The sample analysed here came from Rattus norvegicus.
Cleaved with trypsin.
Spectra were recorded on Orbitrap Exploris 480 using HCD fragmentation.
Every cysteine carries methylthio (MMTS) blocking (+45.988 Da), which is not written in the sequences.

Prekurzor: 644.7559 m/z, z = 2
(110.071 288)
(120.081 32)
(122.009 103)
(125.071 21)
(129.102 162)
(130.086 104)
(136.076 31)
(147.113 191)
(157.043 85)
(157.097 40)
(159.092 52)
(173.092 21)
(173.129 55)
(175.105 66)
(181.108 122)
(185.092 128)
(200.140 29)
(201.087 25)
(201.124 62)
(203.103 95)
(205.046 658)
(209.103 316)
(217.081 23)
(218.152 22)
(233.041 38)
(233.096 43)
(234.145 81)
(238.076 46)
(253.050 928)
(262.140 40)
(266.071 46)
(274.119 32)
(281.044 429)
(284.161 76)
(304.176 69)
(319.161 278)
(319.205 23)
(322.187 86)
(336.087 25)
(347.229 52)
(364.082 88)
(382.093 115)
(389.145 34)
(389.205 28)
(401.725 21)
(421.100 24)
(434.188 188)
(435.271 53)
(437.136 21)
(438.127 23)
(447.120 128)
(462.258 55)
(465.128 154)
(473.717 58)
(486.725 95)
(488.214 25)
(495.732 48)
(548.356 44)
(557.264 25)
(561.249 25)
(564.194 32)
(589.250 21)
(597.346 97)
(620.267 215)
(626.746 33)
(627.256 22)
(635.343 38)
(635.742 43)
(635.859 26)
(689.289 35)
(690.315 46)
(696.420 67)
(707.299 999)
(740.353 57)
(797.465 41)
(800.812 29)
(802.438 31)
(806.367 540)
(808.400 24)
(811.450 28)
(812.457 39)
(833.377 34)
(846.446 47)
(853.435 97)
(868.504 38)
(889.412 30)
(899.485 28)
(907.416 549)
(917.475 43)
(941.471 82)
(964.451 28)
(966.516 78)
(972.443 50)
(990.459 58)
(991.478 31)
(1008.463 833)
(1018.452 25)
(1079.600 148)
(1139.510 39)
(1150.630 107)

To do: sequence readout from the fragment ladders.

At charge 2+, a precursor m/z of 644.7559 gives a neutral mass of 1287.497 Da.

y ladder from the C-terminus, baseline water + proton = 19.018:
y1 147.113: +128.095 = K
y2 262.140: +115.027 = D
y3 319.161: +57.021 = G
y4 434.188: +115.027 = D
y5 620.267: +186.079 = W
y6 707.299: +87.032 = S
y7 806.367: +99.068 = V
y8 907.416: +101.049 = T
y9 1008.463: +101.047 = T
y10 1139.510: +131.047 = M
Taking the last y ion from MH+ leaves 148.99 = C(+45.99)

With a proton (1.007) as the starting point, the b ladder from the N-terminus reads:
b2 281.044: +280.037 = a gap consistent with C(+45.99) + M
b3 382.093: +101.049 = T

Spectrum assigned to CMTTVSWDGDK (calc. 1287.493 Da).

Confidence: confident
Peak identities:
- a(1), 122.009
- y(1)-H2O, 129.102
- y(1)-NH3, 130.086
- y(1), 147.113
- Imm-W, 159.092
- int(TV-CO), 173.129
- int(TT-H2O), 185.092
- int(TV), 201.124
- int(TT), 203.103
- int(MT), 233.096
- a(2), 253.050
- y(2), 262.140
- int(SW), 274.119
- b(2), 281.044
- y(3), 319.161
- b(3)-H2O, 364.082
- b(3), 382.093
- int(SWD), 389.145
- int(TTVS), 389.205
- y(4), 434.188
- b(4)-H2O, 465.128
- int(VSWD), 488.214
- y(9)-H2O²⁺, 495.732
- y(10)-H2O²⁺, 561.249
- b(5)-H2O, 564.194
- y(5), 620.267
- prec-H2O²⁺, 635.742
- y(6)-H2O, 689.289
- y(6), 707.299
- y(7), 806.367
- y(8)-H2O, 889.412
- y(8), 907.416
- y(9)-H2O, 990.459
- y(9), 1008.463
- y(10), 1139.510